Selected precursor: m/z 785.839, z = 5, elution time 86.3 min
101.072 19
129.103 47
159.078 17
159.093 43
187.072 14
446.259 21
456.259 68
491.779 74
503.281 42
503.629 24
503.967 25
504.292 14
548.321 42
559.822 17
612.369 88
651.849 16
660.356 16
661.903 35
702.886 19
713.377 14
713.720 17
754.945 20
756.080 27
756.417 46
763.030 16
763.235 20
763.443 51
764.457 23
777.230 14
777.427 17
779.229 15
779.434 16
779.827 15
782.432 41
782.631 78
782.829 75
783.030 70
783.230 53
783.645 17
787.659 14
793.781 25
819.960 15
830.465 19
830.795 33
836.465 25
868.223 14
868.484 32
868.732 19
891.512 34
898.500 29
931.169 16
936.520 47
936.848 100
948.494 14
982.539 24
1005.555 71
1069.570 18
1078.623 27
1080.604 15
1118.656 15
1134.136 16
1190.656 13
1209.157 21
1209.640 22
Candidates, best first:
1. DALRPPLQNINSVQLKELEEEWVKLPTSAPRPTR (0.99)
Mods: none
Elemental formula: C174H286N50O53
Calculated monoisotopic mass: 3924.1221 Da
Share of listed intensity explained: 73%
Backbone bonds with an ion: 18 of 33
From protein: Cytoskeleton-associated protein 5 (CKAP5, Q14008)
Residues the ladder does not order: D1-A2, L3-R4, P5-L7, E17-L18, P26-R34
Identified fragments:
101.072 19 imm Q
129.103 47 unknown
159.078 17 a2
159.093 43 imm W
187.072 14 b2
446.259 21 b8^2+
456.259 68 b4
491.779 74 y9^2+
503.281 42 b9^2+
503.629 24 y13^3+
503.967 25 y13^3+ iso1
504.292 14 unknown
548.321 42 y10^2+
559.822 17 b10^2+
612.369 88 y11^2+
651.849 16 b12-NH3^2+
660.356 16 b12^2+
661.903 35 y12^2+
702.886 19 unknown
713.377 14 y18^3+
713.720 17 unknown
754.945 20 y13^2+
756.080 27 y19^3+
756.417 46 y19^3+ iso1
763.030 16 unknown
763.235 20 unknown
763.443 51 b7
764.457 23 unknown
777.230 14 unknown
777.427 17 unknown
779.229 15 unknown
779.434 16 unknown
779.827 15 unknown
782.432 41 precursor-NH3^5+
782.631 78 precursor-NH3^5+ iso1
782.829 75 precursor-NH3^5+ iso2
783.030 70 precursor-NH3^5+ iso3
783.230 53 unknown
783.645 17 unknown
787.659 14 unknown
793.781 25 y20^3+
819.960 15 unknown
830.465 19 b15^2+
830.795 33 unknown
836.465 25 y21^3+
868.223 14 unknown
868.484 32 unknown
868.732 19 unknown
891.512 34 b8
898.500 29 y23^3+
931.169 16 unknown
936.520 47 y24^3+
936.848 100 y24^3+ iso1
948.494 14 y16^2+
982.539 24 y9
1005.555 71 b9
1069.570 18 y18^2+
1078.623 27 y10-NH3
1080.604 15 unknown
1118.656 15 unknown
1134.136 16 unknown
1190.656 13 unknown
1209.157 21 b21^2+
1209.640 22 unknown

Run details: Organism: Homo sapiens. Sample conditions: extract: whole proteome; method: triplex SILAC (light/medium/heavy), basic reversed-phase fractionation, Q Exactive; silac mix: light DMSO, medium lenalidomide 1 uM, heavy lenalidomide 10 uM; fraction: 21. The proteins had been digested by trypsin. Peptides were fragmented with HCD.